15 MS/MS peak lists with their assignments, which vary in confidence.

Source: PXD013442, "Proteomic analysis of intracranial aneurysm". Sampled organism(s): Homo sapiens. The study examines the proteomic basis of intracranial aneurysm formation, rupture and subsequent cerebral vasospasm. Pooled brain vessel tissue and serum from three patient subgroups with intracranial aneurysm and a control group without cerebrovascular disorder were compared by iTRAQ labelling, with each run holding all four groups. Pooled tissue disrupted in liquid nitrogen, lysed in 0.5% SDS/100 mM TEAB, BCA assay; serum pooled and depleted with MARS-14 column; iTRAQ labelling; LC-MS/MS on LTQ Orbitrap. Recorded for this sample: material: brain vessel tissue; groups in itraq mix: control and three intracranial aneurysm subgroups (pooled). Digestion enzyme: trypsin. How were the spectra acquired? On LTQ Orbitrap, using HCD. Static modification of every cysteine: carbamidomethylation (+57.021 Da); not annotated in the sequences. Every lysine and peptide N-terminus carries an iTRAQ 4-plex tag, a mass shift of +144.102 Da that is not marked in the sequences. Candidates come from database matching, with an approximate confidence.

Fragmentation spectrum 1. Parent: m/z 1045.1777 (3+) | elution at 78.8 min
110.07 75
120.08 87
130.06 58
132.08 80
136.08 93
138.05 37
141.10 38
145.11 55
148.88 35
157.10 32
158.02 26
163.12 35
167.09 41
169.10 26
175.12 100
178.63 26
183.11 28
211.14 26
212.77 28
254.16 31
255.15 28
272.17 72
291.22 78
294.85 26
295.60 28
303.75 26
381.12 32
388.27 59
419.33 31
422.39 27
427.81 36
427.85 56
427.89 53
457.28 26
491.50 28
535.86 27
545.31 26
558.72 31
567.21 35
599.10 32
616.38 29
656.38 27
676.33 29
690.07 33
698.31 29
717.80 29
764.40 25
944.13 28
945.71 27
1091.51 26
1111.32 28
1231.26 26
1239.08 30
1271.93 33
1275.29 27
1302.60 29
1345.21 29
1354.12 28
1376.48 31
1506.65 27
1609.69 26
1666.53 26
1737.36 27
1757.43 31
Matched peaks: none
Leading candidate: none found

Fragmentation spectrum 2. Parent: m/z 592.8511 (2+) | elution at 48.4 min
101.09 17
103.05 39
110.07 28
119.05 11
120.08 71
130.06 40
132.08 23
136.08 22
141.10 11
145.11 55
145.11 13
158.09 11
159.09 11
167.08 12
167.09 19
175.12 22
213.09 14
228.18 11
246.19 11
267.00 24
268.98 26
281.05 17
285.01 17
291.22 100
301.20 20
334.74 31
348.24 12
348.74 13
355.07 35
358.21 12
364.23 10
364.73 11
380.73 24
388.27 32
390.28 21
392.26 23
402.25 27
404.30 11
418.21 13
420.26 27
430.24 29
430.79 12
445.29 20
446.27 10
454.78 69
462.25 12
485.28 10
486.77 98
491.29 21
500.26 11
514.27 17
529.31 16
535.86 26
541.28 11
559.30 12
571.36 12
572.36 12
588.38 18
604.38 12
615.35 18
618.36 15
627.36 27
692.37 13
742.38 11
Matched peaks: none
Leading candidate: not identified

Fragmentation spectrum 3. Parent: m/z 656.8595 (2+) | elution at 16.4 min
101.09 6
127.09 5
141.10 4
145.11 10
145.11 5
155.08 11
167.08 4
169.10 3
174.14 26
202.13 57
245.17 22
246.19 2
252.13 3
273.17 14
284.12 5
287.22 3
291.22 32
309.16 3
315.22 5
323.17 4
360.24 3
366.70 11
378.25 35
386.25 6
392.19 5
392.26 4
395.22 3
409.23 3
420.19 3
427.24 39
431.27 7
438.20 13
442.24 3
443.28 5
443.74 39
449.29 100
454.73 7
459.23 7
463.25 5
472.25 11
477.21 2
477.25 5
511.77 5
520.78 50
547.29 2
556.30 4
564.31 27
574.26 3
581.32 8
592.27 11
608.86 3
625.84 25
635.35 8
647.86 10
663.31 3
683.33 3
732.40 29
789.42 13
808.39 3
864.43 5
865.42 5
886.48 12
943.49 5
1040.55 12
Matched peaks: none
Leading candidate: unknown

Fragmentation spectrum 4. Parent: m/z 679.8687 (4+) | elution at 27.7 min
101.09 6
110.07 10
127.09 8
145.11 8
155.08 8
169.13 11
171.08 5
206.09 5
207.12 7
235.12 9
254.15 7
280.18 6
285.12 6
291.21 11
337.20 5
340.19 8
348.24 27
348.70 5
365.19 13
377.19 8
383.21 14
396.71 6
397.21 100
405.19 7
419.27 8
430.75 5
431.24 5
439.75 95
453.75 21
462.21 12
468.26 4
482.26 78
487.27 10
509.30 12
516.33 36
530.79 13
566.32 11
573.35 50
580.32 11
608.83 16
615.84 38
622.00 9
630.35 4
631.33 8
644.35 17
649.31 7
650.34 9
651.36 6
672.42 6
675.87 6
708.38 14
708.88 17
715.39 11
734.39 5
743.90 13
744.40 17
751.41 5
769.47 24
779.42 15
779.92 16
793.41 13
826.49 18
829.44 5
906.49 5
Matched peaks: none
Leading candidate: none found

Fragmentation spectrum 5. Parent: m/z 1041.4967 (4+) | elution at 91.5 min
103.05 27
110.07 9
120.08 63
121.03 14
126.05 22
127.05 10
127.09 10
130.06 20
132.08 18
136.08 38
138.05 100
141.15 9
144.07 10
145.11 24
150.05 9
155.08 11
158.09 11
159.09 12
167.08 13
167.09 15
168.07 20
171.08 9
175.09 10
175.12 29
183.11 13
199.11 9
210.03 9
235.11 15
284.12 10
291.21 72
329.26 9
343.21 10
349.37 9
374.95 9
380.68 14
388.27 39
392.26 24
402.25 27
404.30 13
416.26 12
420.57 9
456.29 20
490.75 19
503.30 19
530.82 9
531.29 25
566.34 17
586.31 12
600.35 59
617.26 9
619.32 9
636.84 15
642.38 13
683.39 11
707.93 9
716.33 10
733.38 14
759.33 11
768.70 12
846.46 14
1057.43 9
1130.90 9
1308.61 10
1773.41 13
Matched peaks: none
Leading candidate: unassigned

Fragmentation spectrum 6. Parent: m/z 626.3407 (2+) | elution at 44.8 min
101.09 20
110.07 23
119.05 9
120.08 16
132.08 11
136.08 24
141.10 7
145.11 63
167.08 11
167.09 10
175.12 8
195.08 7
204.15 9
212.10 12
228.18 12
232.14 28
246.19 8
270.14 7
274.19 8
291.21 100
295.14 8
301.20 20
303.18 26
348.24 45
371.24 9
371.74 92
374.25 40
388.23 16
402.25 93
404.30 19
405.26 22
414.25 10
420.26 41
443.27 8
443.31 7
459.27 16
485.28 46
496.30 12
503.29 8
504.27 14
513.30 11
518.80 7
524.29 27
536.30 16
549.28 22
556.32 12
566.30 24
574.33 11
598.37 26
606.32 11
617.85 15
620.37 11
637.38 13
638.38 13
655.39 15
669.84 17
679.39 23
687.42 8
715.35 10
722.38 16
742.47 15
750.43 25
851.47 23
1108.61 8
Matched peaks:
291.21	y1+
402.25	b3+
145.11	whole tag
348.24	y2+
374.25	a3+
232.14	b1+
303.18	b2+
405.26	y3+
722.38	y6+
388.23	y3-NH3+
204.15	a1+
274.19	y1-NH3+
Leading candidate: SAVQESTGGK
Reliability: fair

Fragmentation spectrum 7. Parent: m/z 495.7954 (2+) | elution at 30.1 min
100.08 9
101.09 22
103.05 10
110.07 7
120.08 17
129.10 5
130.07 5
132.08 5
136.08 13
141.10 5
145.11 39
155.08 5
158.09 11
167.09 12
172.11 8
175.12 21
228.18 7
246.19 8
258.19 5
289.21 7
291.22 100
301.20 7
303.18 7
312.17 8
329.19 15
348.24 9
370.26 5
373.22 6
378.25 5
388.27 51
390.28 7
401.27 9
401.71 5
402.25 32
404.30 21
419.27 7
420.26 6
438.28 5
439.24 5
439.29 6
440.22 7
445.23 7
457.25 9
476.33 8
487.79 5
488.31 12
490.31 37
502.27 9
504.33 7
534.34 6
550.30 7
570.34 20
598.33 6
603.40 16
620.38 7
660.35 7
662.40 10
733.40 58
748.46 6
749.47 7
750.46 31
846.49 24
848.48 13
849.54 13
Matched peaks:
733.40	y6+
145.11	whole tag
175.12	y1+
570.34	y5+
329.19	y3+
136.08	imm. Y
158.09	y1-NH3+
662.40	b4+
457.25	y4+
502.27	internal YLQP
312.17	y3-NH3+
440.22	y4-NH3+
534.34	b3+
439.24	y4-H2O+
258.19	b1+
Leading candidate: IYLQPGR
Reliability: fair

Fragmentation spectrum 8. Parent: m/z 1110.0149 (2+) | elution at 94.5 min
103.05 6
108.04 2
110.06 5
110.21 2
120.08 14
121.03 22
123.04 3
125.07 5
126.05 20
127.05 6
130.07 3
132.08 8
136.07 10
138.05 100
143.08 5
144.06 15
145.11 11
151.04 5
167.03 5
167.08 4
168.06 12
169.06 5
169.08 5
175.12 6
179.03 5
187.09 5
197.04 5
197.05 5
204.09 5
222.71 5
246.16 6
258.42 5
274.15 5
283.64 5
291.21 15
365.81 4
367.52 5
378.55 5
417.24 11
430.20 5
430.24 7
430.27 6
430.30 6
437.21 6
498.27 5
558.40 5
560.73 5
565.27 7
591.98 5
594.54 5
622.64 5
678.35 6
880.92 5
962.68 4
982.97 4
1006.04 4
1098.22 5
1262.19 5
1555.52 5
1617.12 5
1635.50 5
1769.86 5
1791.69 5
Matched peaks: none
Leading candidate: no confident match

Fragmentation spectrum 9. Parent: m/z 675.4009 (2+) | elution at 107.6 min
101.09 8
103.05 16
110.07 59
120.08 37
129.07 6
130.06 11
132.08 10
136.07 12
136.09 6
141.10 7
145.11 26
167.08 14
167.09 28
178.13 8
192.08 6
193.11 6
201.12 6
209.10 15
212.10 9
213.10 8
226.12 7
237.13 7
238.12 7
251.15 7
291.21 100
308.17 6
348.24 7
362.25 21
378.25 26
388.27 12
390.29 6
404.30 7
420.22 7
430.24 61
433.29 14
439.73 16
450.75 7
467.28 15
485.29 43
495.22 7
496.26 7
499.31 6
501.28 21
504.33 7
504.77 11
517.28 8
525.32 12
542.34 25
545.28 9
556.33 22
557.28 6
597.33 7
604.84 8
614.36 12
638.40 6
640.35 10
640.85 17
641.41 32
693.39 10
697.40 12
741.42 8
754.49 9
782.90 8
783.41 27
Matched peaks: none
Leading candidate: no peptide assigned

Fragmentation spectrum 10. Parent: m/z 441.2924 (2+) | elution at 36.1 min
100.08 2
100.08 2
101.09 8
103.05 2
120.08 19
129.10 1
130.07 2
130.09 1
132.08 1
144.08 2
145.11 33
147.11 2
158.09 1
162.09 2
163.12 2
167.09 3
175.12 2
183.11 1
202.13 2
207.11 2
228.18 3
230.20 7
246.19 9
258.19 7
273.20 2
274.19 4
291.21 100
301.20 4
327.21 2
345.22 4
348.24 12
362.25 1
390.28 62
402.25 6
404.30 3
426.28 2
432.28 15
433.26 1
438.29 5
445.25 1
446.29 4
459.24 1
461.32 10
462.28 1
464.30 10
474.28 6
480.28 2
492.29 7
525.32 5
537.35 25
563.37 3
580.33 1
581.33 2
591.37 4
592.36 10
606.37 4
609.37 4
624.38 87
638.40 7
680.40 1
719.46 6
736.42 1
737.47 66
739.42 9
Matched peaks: none
Leading candidate: none found

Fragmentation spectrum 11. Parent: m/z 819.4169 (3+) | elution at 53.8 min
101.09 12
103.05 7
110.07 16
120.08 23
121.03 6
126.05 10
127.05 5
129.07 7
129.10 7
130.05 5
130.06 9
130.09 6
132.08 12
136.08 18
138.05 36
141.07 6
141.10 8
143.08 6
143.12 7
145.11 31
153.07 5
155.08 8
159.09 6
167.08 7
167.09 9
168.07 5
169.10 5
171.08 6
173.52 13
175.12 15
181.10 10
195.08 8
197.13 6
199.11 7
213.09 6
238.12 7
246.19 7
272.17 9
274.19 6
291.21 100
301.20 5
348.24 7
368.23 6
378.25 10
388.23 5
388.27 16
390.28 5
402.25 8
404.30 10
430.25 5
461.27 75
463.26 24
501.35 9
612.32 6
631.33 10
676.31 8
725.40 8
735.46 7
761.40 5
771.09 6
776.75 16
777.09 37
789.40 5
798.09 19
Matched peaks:
291.21	y1+
461.27	y5++
145.11	whole tag
463.26	y3+
798.09	p-CH4SO+++
631.33	internal DWKG
676.31	b5+
725.40	b6-CH4SO+
735.46	y4+
274.19	y1-NH3+
159.09	imm. W
612.32	b5-CH4SO+
368.23	y4++
789.40	b6+
388.23	y2-H2O+
761.40	a6+
Leading candidate: M(+15.99)GPTELLIEM(+15.99)EDWKGDK
Reliability: good

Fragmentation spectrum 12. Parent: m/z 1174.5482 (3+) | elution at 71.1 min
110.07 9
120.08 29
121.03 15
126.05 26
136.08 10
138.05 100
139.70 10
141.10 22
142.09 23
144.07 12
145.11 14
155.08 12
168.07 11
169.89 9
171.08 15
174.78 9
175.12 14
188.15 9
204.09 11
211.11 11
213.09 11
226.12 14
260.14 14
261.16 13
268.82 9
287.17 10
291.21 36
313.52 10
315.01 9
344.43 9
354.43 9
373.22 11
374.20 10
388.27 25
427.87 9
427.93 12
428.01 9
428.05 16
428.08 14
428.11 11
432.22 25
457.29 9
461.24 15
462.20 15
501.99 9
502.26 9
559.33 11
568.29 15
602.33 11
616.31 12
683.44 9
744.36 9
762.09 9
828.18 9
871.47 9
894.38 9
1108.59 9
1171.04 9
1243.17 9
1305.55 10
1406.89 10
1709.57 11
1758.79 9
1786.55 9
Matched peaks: none
Leading candidate: no reliable match

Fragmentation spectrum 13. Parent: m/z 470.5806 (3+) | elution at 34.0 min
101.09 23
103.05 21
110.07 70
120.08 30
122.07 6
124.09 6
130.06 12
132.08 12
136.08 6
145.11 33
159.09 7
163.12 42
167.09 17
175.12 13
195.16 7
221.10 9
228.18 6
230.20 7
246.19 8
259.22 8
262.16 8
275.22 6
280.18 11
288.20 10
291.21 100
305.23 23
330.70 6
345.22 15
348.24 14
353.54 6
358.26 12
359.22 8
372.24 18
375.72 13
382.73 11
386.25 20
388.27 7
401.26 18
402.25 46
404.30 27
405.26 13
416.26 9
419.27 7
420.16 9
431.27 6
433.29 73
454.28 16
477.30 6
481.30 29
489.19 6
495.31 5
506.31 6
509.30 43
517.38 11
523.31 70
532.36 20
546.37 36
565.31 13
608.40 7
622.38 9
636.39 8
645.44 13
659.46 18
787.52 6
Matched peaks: none
Leading candidate: unassigned

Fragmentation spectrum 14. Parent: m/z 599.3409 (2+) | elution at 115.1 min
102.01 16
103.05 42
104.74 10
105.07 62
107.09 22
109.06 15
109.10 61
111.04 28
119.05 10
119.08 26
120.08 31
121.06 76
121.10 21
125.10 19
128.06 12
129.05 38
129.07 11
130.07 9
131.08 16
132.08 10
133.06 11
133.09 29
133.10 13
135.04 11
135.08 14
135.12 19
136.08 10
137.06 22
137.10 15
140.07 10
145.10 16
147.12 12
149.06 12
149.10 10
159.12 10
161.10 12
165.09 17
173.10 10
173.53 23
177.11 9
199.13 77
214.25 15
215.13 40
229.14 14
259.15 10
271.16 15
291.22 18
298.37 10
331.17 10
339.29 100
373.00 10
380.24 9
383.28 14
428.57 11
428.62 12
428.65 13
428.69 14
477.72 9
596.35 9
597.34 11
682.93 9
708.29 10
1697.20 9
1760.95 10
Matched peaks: none
Leading candidate: no reliable match

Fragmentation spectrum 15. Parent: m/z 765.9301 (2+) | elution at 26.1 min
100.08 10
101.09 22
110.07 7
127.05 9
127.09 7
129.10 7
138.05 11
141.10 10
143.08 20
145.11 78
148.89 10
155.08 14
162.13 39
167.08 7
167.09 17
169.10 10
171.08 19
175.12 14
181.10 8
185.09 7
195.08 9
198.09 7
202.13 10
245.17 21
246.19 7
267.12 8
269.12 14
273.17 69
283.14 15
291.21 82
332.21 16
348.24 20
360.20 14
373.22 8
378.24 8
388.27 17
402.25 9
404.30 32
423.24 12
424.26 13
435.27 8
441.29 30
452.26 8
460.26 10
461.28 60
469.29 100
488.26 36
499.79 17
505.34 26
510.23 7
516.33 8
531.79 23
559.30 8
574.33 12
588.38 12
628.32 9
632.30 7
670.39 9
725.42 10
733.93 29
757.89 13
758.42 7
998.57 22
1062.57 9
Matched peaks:
469.29	b3+
291.21	y1+
145.11	whole tag
273.17	b1+
404.30	y2+
441.29	a3+
733.93	p-CH4SO++
505.34	y3+
531.79	y8++
998.57	y8-CH4SO+
245.17	a1+
499.79	y8-CH4SO++
283.14	internal PGQ
588.38	y4-CH4SO+
1062.57	y8+
452.26	b3-NH3+
Leading candidate: QPVPGQQM(+15.99)TLK
Reliability: tentative